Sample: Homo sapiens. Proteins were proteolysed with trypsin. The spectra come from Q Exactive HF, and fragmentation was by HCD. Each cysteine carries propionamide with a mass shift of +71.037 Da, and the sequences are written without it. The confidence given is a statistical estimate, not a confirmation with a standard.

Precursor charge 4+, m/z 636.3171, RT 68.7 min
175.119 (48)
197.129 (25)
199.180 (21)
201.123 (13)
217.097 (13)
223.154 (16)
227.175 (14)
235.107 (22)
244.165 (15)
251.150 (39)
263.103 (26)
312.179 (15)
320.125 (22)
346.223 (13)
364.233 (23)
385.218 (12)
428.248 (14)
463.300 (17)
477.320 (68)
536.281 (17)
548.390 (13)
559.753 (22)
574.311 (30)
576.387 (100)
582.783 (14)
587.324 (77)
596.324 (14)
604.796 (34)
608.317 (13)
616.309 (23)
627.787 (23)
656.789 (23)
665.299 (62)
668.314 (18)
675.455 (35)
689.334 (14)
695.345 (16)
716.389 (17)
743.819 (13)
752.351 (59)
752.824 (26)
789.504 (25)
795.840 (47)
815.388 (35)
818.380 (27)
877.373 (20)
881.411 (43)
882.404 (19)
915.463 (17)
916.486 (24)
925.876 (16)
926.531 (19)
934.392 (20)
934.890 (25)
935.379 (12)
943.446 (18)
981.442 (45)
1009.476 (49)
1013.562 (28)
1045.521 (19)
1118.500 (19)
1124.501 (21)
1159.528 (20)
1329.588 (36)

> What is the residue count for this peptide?
Peptide length = 20 residues.

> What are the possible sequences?
HLILVVNYSCPNHYEDYVHR (firm)

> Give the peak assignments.
576.387 (b5), 477.320 (b4), 665.299 (y10^2), 175.119 (y1), 795.840 (y12^2), 981.442 (y7), 251.150 (b2), 1329.588 (y10), 675.455 (b6), 574.311 (y4), 818.380 (y6), 934.890 (y14^2 isotope), 789.504 (b7), 656.789 (y10-NH3^2), 364.233 (b3), 559.753 (y8^2), 199.180 (internal LI-CO), 934.392 (y14^2), 877.373 (y13^2), 1118.500 (y8), 925.876 (y14-NH3^2), 223.154 (a2), 312.179 (y2), 689.334 (y5), 227.175 (internal LI), 548.390 (a5), 743.819 (y11-NH3^2), 346.223 (b3-H2O)